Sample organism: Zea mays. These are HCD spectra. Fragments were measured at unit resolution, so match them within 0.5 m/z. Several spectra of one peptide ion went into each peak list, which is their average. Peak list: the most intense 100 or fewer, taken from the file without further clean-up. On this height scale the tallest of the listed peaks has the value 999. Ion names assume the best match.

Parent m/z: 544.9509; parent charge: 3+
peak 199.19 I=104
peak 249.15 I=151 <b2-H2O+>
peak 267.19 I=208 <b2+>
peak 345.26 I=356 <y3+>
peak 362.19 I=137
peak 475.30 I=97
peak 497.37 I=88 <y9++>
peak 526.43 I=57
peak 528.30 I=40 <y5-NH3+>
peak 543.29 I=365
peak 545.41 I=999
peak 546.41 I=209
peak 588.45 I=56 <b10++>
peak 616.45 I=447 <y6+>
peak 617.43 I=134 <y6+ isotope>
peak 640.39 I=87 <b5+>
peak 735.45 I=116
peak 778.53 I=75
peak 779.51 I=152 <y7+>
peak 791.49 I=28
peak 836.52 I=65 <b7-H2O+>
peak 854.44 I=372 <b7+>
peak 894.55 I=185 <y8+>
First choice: EHLYPVDYASILGR [very strong, 99%]
Mods: none
Molecular formula: C75H113N19O22
Stretches of unproven order: E1-H2, L3-P5, A9-S10, L12-R14